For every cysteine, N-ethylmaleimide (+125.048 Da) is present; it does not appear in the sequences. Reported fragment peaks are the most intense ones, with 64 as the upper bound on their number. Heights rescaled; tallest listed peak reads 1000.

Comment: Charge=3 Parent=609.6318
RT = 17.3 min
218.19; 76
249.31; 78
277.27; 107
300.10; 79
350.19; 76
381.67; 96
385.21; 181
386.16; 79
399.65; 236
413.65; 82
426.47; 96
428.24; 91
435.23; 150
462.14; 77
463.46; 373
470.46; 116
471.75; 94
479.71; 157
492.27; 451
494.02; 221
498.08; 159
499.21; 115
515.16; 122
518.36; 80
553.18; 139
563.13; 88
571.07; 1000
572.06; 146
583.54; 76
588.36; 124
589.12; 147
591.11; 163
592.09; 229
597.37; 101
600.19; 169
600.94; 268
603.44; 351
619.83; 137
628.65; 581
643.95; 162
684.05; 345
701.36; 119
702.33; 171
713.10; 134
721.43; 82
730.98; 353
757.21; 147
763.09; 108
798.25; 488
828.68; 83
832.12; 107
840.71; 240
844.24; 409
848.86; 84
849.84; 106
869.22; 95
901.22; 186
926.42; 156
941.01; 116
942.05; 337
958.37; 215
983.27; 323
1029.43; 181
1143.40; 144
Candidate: SRCTASLGGANLGETHK, confident
PTMs: only the fixed ones
Elemental formula: C74H123N25O27S
Error: -0.3 ppm
Matched intensity: 61%
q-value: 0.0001
Taxon: Mus musculus
Precursor neutral mass: 1825.874 Da
Peak assignments:
218.19; 76 ?
249.31; 78 ?
277.27; 107 ?
300.10; 79 ?
350.19; 76 ?
381.67; 96 ?
385.21; 181 y3
386.16; 79 ?
399.65; 236 y7^2
413.65; 82 ?
426.47; 96 ?
428.24; 91 ?
435.23; 150 y8^2
462.14; 77 ?
463.46; 373 y9^2
470.46; 116 ?
471.75; 94 ?
479.71; 157 b9^2
492.27; 451 y10^2
494.02; 221 ?
498.08; 159 ?
499.21; 115 ?
515.16; 122 b10^2
518.36; 80 ?
553.18; 139 y5-H2O
563.13; 88 b11-H2O^2
571.07; 1000 y5
572.06; 146 ?
583.54; 76 ?
588.36; 124 ?
589.12; 147 ?
591.11; 163 ?
592.09; 229 y12^2
597.37; 101 ?
600.19; 169 ?
600.94; 268 ?
603.44; 351 p-H2O^3
619.83; 137 ?
628.65; 581 b12^2
643.95; 162 b5
684.05; 345 y6
701.36; 119 ?
702.33; 171 ?
713.10; 134 ?
721.43; 82 ?
730.98; 353 b6
757.21; 147 ?
763.09; 108 ?
798.25; 488 y7
828.68; 83 ?
832.12; 107 ?
840.71; 240 b16^2
844.24; 409 b7
848.86; 84 ?
849.84; 106 ?
869.22; 95 y8
901.22; 186 b8
926.42; 156 y9
941.01; 116 ?
942.05; 337 ?
958.37; 215 b9
983.27; 323 y10
1029.43; 181 b10
1143.40; 144 b11

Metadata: The sample was digested using trypsin. The measurements used Orbitrap Fusion Lumos as the mass spectrometer and CID for fragmentation. Fragment tolerance: 0.5 m/z.